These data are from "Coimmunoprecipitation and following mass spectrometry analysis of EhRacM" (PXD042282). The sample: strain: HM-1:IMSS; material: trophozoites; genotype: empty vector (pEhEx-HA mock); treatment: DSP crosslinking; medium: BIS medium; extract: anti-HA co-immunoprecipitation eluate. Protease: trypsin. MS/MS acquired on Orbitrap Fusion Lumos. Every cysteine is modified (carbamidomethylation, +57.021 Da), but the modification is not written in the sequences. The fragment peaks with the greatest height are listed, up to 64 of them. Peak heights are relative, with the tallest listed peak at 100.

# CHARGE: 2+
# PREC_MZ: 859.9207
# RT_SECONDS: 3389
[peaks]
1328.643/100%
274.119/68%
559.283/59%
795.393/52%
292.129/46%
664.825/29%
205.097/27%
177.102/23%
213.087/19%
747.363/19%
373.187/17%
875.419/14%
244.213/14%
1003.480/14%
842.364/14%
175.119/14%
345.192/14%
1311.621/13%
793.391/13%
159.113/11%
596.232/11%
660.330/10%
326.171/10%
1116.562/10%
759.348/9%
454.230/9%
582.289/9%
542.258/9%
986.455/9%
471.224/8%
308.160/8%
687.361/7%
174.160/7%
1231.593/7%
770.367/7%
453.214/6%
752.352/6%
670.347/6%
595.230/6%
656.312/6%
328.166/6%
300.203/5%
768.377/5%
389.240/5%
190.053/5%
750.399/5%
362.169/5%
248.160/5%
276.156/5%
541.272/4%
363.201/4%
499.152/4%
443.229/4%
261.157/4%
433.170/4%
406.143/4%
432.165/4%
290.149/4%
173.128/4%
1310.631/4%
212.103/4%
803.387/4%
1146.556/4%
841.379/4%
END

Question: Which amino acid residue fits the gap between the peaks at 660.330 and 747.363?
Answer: Measured gap 87.033 versus residue mass 87.032: a match to serine (S).

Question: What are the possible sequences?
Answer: GFSVPDIQQSTPSNNK, very high

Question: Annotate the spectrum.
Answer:
a(2)	177.102
b(2)	205.097
int(PD)	213.087
y(2)	261.157
b(3)-H2O	274.119
b(3)	292.129
int(PDI)	326.171
b(4)-H2O	373.187
int(PDIQ)	454.230
y(5)-H2O	541.272
y(5)-NH3	542.258
y(5)	559.283
int(PDIQQ)	582.289
y(12)-NH3++	656.312
y(6)	660.330
y(12)++	664.825
y(7)	747.363
y(8)	875.419
y(9)-NH3	986.455
y(9)	1003.480
y(10)	1116.562
y(11)	1231.593
y(12)-H2O	1310.631
y(12)-NH3	1311.621
y(12)	1328.643

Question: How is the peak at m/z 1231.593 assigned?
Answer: Peak at m/z 1231.593, assigned y(11): the last 11 residues (DIQQSTPSNNK), charge 1+.

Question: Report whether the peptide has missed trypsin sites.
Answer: Missed sites: 0.

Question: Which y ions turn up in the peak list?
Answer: y2, y5, y6, y7, y8, y9, y10, y11 and y12.